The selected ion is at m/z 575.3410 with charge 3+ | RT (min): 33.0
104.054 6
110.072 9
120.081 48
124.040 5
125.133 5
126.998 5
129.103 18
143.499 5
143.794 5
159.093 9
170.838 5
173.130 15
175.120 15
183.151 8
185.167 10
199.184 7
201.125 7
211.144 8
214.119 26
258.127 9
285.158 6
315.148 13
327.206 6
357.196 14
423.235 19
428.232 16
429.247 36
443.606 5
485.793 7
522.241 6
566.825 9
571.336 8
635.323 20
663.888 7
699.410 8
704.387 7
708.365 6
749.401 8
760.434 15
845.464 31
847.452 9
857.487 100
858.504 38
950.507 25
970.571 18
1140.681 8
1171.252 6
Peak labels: 760.434 is y7, 857.487 is y8, 429.247 is y8++, 970.571 is y9, 485.793 is y9++, 1140.681 is y11, 663.888 is y12++, 699.410 is y13++, 214.119 is b3, 327.206 is b4, 129.103 is y1-H2O, 315.148 is int(AWG), 357.196 is int(WGI), 428.232 is int(LAWG), 159.093 is immonium W
ID: GGVLAWGIIPTGDALRK (confidence 0.90)
Chemical formula: C79H130N22O21
Calculated monoisotopic mass: 1722.9781 Da
Mass error: +13.4 ppm
Share of listed intensity explained: 44%
Bonds covered: 7 of 16
Order taken from the database: G1-V3, G7-I8, T11-K17

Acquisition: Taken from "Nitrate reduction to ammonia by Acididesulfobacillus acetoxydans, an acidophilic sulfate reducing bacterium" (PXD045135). The analysed material came from Acididesulfobacillus acetoxydans. Conditions of this sample: strain: DSM 29876; material: cells; medium: anoxic basal medium with glycerol and yeast extract; time: mid-exponential phase; treatment: nitrate as electron acceptor (20 mM nitrate). The proteins had been digested by trypsin. Fragmentation: HCD; instrument: Orbitrap Exploris 480.